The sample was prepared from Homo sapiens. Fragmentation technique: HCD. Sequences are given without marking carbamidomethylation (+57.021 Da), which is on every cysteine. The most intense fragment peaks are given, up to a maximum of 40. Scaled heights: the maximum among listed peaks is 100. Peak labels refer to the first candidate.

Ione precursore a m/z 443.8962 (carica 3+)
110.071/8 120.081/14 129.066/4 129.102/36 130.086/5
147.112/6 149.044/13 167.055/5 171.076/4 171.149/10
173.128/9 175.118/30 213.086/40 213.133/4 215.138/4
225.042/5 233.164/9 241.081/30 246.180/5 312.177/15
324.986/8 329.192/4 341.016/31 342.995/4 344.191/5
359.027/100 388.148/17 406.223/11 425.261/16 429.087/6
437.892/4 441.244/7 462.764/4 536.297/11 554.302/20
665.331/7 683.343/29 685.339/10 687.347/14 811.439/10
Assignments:
175.12,y1 +R
312.18,y2 +H
425.26,y3 +L
213.13,y3++
554.30,y4 +E
683.34,y5 +E
811.44,y6 +K
406.22,y6++
462.76,y7++ +L
536.30,y8++ +F
665.33,y5-H2O
241.08,b2-H2O
388.15,b3-H2O
437.89,prec-H2O+++
110.07,H immonium
120.08,F immonium
Rank 1: (ac)-SEFLKEELHR
Est. probability: 99%
Other contenders: none
Theoretical neutral mass: 1328.6725 Da
Mass error: -4.3 ppm
Intensity explained: 41%
Backbone bonds with an ion: 8 of 9
Taxon: Homo sapiens
Neutral mass: 1328.667 Da